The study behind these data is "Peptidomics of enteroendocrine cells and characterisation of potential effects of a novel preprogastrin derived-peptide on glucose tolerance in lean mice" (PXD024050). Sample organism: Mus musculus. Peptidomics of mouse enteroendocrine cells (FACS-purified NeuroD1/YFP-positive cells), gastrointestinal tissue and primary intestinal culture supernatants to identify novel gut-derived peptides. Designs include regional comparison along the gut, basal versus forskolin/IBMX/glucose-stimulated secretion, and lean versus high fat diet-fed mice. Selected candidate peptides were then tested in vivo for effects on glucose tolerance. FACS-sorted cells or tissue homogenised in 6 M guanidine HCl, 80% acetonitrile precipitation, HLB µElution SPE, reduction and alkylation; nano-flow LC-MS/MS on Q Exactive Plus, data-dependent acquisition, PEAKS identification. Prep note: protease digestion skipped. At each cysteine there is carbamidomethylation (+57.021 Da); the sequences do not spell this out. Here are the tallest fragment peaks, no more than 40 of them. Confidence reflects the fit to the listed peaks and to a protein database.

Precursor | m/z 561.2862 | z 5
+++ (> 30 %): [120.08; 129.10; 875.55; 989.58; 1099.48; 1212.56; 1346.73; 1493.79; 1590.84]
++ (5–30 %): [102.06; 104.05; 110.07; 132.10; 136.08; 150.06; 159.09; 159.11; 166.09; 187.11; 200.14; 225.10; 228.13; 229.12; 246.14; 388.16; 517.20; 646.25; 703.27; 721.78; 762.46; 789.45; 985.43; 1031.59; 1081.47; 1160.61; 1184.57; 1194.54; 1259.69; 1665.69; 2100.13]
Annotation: 102.06 is imm E | 104.05 is imm M | 110.07 is imm H | 120.08 is imm F | 136.08 is imm Y | 150.06 is y1 | 159.09 is imm W | 159.11 is SV-CO internal | 187.11 is SV internal | 200.14 is NL-CO internal | 225.10 is b2 | 228.13 is NL internal | 229.12 is VE internal | 388.16 is b3 | 517.20 is b4 | 646.25 is b5 | 703.27 is b6 | 789.45 is y6 | 985.43 is b9 | 1031.59 is y8 | 1081.47 is b10-H2O | 1099.48 is b10 | 1184.57 is a11 | 1212.56 is b11 | 1259.69 is y10 | 1346.73 is y11 | 1493.79 is y12 | 1590.84 is y13 | 2100.13 is y18
Candidates, best first:
#1 SHYEEGPGKNLPFSVENKWRLLAM | 98%
Modified residues: none
Chemical formula: C127H192N34O36S
Calculated mass: 2801.3959 Da
Explained intensity: 72%
Observed mass: 2801.395 Da
Residues the ladder does not order: S1-H2, P7-K9, V15-E16, N17-K18, W19-A23